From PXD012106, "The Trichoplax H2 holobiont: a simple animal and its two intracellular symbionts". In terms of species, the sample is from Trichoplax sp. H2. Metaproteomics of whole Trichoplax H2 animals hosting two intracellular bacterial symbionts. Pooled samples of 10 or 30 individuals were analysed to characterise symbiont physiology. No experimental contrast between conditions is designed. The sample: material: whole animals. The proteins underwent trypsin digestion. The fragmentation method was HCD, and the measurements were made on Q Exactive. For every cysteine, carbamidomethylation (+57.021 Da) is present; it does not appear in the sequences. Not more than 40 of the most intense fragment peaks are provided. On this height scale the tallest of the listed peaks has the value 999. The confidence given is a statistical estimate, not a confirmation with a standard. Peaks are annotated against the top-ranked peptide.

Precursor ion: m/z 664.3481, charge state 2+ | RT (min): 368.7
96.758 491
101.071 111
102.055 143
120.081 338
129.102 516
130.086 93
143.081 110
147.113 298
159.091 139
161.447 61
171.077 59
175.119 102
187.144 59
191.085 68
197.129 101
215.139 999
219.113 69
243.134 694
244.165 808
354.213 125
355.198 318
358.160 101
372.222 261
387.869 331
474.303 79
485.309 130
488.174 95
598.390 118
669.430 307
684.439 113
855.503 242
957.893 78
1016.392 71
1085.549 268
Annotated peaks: 147.11 y1 +K, 244.17 y2 +P, 372.22 y3 +Q, 485.31 y4 +L, 598.39 y5 +L, 669.43 y6 +A, 855.50 y7 +W, 243.13 b2 +LE, 358.16 b3 +D, 129.10 y1-H2O, 130.09 y1-NH3, 354.21 y3-H2O, 355.20 y3-NH3, 215.14 a2, 488.17 int DDWA, 101.07 imm(Q), 102.06 imm(E), 159.09 imm(W)
Possible sequences:
* LEDDWALLQPK (prob. 99%)
Elemental formula: C61H94N14O19
Intensity explained: 70%
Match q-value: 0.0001
Observed mass: 1326.682 Da